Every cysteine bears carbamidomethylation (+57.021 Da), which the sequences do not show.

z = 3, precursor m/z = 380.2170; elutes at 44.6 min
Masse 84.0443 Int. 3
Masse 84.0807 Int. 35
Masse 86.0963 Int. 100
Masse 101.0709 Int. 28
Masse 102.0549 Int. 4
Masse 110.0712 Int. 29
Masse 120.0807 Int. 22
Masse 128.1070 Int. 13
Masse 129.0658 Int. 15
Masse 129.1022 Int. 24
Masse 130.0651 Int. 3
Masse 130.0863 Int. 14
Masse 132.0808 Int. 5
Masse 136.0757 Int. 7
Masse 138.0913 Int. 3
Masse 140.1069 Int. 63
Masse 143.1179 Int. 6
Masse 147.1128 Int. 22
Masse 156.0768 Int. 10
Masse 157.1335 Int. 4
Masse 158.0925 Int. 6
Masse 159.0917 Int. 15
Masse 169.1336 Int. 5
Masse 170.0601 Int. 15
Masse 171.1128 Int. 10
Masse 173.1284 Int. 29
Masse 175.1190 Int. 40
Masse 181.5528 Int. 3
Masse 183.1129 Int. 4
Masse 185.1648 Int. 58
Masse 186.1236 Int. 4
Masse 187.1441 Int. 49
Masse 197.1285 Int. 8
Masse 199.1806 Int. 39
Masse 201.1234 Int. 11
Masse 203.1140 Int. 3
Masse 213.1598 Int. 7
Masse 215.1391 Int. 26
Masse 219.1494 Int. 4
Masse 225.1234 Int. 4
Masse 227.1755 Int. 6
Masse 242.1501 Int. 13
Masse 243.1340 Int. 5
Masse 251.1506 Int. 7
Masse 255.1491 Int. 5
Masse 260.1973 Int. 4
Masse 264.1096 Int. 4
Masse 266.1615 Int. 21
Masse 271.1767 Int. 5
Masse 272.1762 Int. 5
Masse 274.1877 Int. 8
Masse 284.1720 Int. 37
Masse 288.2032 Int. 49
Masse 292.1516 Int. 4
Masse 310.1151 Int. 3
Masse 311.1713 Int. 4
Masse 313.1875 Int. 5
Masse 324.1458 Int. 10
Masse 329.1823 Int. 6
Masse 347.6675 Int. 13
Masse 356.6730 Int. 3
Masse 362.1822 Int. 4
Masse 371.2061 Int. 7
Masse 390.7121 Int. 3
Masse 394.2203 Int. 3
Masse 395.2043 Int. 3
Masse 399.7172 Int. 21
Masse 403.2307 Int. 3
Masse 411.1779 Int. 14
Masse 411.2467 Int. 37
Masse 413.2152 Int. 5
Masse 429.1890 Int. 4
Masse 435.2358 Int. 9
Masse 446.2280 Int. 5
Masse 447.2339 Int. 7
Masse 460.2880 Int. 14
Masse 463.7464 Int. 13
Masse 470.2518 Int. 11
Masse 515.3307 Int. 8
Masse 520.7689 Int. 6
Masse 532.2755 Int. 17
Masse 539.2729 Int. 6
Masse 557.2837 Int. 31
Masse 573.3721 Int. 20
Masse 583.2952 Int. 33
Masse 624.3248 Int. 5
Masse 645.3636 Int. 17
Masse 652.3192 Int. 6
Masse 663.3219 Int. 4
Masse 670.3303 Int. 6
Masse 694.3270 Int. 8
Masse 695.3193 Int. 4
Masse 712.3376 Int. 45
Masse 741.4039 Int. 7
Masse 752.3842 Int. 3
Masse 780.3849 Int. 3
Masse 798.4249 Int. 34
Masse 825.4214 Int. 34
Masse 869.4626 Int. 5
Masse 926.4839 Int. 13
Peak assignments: 147.1128 -> y1 +K, 284.1720 -> y2 +H, 470.2518 -> y3 +W, 557.2837 -> y4 +S, 741.4039 -> y5 +K[+56.0262], 371.2061 -> y5++, 798.4249 -> y6 +G, 399.7172 -> y6++, 869.4626 -> y7 +A, 435.2358 -> y7++, 926.4839 -> y8 +G, 463.7464 -> y8++, 213.1598 -> b2 +VI, 129.1022 -> y1-H2O, 130.0863 -> y1-NH3, 266.1615 -> y2-H2O, 539.2729 -> y4-H2O, 390.7121 -> y6-H2O++, 185.1648 -> a2, 242.1501 -> internal IGA, 311.1713 -> internal GK[+56.0262]S-H2O, 313.1875 -> internal AGK[+56.0262], 329.1823 -> internal GK[+56.0262]S, 411.1779 -> internal SWH, 84.0807 -> immonium K-NH3, 86.0963 -> immonium L/I, 110.0712 -> immonium H, 159.0917 -> immonium W
Putative peptide: VIGAGK[+56.0262]SWHK (prob. 90%)
Formula: C53H83N15O13
Calculated monoisotopic mass: 1137.6295 Da
Precursor mass error: -0.3 ppm
Bonds covered: 8 of 9
Protein: Cysteine and glycine-rich protein 1 (CSRP1, P21291)
Organism: Homo sapiens

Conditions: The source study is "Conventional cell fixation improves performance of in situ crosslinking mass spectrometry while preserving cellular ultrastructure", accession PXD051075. The study covers Escherichia coli and Homo sapiens. Peptides were produced with trypsin as the protease. Spectra were recorded on Orbitrap Eclipse using HCD fragmentation.